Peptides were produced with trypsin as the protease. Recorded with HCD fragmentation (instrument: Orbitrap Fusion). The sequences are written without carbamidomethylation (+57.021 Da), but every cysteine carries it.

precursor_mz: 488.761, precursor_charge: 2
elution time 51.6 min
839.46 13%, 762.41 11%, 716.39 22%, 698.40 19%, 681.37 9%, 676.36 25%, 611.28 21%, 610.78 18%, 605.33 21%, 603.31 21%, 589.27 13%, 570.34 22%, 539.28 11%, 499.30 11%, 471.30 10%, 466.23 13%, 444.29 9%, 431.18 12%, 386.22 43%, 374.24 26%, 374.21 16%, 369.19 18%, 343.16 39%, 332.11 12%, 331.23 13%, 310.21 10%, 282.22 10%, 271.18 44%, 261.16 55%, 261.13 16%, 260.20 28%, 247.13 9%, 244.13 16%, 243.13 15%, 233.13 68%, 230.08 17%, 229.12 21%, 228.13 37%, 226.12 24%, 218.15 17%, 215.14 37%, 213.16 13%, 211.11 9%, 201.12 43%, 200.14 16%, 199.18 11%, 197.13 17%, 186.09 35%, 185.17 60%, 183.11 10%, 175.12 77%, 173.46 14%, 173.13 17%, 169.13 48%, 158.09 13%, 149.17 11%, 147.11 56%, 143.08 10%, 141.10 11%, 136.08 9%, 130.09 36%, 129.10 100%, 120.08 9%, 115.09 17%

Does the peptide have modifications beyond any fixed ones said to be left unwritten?
Yes. To report: oxidation on M1.

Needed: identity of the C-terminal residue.
K, that is, lysine.

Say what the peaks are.
147.11 y1 +K | 261.16 y2 +N | 374.24 y3 +I | 603.31 y5 +ND | 716.39 y6 +I | 261.13 b2 +M(+15.99)L | 374.21 b3 +I | 129.10 y1-H2O | 130.09 y1-NH3 | 244.13 y2-NH3 | 197.13 b2-CH4SO | 310.21 b3-CH4SO | 539.28 b5-CH4SO | 233.13 a2 | 343.16 internal-IND

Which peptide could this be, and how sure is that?
* M(+15.99)LINDINK (secure)

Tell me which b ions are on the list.
b2 and b3.

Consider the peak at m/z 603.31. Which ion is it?
You are looking at y5 at m/z 603.31, which corresponds to the last 5 residues (NDINK), charge 1+.

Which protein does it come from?
2-dehydro-3-deoxyphosphooctonate aldolase (kdsA, D5RBF2), residues 18 to 25.